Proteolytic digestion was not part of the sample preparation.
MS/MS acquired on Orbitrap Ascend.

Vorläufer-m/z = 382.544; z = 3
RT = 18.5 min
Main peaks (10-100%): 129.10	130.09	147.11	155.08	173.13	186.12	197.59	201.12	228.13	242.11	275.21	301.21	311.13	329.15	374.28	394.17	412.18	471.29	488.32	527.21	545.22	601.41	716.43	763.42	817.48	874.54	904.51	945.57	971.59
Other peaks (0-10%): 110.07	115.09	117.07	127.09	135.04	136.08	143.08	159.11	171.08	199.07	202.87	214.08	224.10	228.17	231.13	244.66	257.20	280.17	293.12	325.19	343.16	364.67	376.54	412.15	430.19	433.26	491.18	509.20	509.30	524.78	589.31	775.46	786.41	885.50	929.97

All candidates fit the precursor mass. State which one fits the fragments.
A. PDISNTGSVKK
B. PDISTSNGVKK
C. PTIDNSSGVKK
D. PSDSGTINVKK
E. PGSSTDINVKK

PGSSTDINVKK (E).

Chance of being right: 0.99
Interpreted peaks: 147.11 (y1) | 275.21 (y2) | 374.28 (y3) | 488.32 (y4) | 244.66 (y4^2) | 601.41 (y5) | 301.21 (y5^2) | 716.43 (y6) | 817.48 (y7) | 904.51 (y8) | 524.78 (y10^2) | 155.08 (b2) | 242.11 (b3) | 329.15 (b4) | 430.19 (b5) | 545.22 (b6) | 129.10 (y1-18) | 130.09 (y1-17) | 257.20 (y2-18) | 471.29 (y4-17) | 224.10 (b3-18) | 311.13 (b4-18) | 412.18 (b5-18) | 527.21 (b6-18) | 127.09 (a2) | 376.54 (parent-18^3) | 228.13 (internal IN) | 228.17 (internal VK) | 343.16 (internal DIN)